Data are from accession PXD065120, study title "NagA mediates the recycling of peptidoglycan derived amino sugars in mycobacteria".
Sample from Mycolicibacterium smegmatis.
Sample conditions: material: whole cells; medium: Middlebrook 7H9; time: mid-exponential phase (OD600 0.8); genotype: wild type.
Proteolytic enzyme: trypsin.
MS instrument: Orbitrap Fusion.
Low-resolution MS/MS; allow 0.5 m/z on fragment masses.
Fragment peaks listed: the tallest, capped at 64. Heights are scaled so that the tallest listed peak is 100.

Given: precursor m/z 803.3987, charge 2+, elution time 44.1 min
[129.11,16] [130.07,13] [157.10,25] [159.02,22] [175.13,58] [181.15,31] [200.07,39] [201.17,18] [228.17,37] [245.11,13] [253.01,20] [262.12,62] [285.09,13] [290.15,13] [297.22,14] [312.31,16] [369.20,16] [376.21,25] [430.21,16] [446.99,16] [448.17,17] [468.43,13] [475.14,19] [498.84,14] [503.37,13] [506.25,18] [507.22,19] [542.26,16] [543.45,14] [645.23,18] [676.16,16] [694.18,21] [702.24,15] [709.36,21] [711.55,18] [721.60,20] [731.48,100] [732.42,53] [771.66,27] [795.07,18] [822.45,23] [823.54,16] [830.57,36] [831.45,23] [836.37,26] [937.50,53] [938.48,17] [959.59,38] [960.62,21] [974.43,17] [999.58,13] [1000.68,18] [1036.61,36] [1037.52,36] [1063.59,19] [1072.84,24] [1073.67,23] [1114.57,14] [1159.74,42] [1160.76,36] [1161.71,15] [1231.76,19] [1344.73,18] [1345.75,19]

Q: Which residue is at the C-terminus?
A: R, arginine.

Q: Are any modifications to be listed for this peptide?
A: Yes. Modification(s): oxidation on M2.

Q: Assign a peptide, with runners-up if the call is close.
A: NM(ox)NASLEVPTATSVR
Probability: 0.99

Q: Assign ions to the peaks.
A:
157.10	y1-18
175.13	y1
245.11	b2-17
262.12	b2
376.21	b3
430.21	b4-17
506.25	a5
731.48	y7
732.42	y7 13C
830.57	y8
831.45	y8 13C
959.59	y9
960.62	y9 13C
1159.74	y11
1160.76	y11 13C
1344.73	y13

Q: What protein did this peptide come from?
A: Multifunctional 2-oxoglutarate metabolism enzyme (kgd, A0R2B1), residues 115 to 129.